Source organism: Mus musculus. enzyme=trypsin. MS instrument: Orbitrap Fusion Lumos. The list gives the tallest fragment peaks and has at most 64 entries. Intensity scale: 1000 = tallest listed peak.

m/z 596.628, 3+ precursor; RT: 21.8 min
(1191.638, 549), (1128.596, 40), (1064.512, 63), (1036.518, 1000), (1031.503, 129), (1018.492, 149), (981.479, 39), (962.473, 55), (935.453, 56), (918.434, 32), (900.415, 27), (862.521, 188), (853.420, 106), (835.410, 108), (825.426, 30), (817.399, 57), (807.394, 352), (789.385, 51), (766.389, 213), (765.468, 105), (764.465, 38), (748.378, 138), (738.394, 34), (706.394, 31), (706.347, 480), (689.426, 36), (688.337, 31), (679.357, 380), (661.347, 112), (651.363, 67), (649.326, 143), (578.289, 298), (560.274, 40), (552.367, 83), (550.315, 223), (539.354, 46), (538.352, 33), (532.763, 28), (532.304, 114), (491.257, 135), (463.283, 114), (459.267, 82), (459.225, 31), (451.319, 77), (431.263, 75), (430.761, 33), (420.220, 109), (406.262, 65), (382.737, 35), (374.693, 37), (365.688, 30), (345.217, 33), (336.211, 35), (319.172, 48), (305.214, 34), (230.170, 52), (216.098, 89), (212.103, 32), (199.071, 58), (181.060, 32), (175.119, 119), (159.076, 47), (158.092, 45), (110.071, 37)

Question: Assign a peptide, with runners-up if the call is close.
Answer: [+304.2071]-TGSESSQTGASATSGR [0.99]

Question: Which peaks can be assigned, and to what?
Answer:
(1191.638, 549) ?, (1128.596, 40) ?, (1064.512, 63) b8-H2O, (1036.518, 1000) ?, (1031.503, 129) ?, (1018.492, 149) ?, (981.479, 39) b7, (962.473, 55) ?, (935.453, 56) y10, (918.434, 32) y10-NH3, (900.415, 27) ?, (862.521, 188) ?, (853.420, 106) b6, (835.410, 108) b6-H2O, (825.426, 30) a6, (817.399, 57) ?, (807.394, 352) y9, (789.385, 51) y9-H2O, (766.389, 213) b5, (765.468, 105) ?, (764.465, 38) ?, (748.378, 138) b5-H2O, (738.394, 34) a5, (706.394, 31) ?, (706.347, 480) y8, (689.426, 36) ?, (688.337, 31) y8-H2O, (679.357, 380) b4, (661.347, 112) b4-H2O, (651.363, 67) a4, (649.326, 143) y7, (578.289, 298) y6, (560.274, 40) y6-H2O, (552.367, 83) ?, (550.315, 223) b3, (539.354, 46) ?, (538.352, 33) ?, (532.763, 28) ?, (532.304, 114) b3-H2O, (491.257, 135) y5, (463.283, 114) b2, (459.267, 82) ?, (459.225, 31) y10-H2O^2, (451.319, 77) ?, (431.263, 75) ?, (430.761, 33) ?, (420.220, 109) y4, (406.262, 65) b1, (382.737, 35) ?, (374.693, 37) ?, (365.688, 30) ?, (345.217, 33) ?, (336.211, 35) ?, (319.172, 48) y3, (305.214, 34) intact tag, (230.170, 52) ?, (216.098, 89) SQ internal, (212.103, 32) ?, (199.071, 58) ?, (181.060, 32) ?, (175.119, 119) y1, (159.076, 47) TG internal, (158.092, 45) y1-NH3, (110.071, 37) ?

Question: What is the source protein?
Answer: Eukaryotic translation initiation factor 4B (Eif4b, Q8BGD9), residues 420 to 435.

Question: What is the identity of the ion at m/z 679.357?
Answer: m/z: 679.357 | Ion: b4 | Description: the first 4 residues (TGSE), charge 1+